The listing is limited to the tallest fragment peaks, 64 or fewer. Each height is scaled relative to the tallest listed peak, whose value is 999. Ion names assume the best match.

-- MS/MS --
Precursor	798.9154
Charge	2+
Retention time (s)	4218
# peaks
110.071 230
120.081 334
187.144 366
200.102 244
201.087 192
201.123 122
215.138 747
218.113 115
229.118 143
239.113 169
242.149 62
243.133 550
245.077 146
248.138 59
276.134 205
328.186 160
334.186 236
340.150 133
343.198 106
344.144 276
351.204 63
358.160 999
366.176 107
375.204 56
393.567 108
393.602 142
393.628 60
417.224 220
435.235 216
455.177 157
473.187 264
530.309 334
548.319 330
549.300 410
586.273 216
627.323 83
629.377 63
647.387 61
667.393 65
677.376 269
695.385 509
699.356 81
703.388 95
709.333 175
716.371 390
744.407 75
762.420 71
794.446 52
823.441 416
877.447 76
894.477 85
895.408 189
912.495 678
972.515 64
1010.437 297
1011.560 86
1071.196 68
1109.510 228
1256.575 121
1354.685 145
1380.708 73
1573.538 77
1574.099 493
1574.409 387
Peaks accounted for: 218.113 -> y2, 716.371 -> y6, 912.495 -> y8, 1011.560 -> y9, 243.133 -> b2, 358.160 -> b3, 586.273 -> b5, 200.102 -> y2-H2O, 201.087 -> y2-NH3, 894.477 -> y8-H2O, 340.150 -> b3-H2O, 215.138 -> a2, 328.186 -> int LDV, 334.186 -> int PVH, 344.144 -> int DLD, 435.235 -> int PVHT, 473.187 -> int EDLD, 548.319 -> int PVHTL, 695.385 -> int PVHTLF, 110.071 -> immonium H, 120.081 -> immonium F
Leading candidate: IEDLDVPVHTLFQA (very likely)
PTMs: none | Calculated mass: 1595.8195 Da | Bond coverage: 6 of 13 | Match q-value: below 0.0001 | Protein's organism: Schistosoma mansoni | Neutral mass: 1595.816 Da | Order not shown by the fragments: I1-E2, L4-D5, P7-V8, H9-F12, Q13-A14
Probably mixed in: TIQFVDWC(cam)PTGFK, 2+, precursor 799.89. Ions: 343.198 -> b3, 351.204 -> y3, 549.300 -> y5, 709.333 -> y6, 895.408 -> y7, 1010.437 -> y8, 1109.510 -> y9, 1256.575 -> y10

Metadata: The sample under study is from Schistosoma mansoni. Conditions of this sample: material: esophageal fragment of adult worm; time: adult, 45 days after mouse infection. Digestion protease: trypsin. Recorded on Q Exactive HF.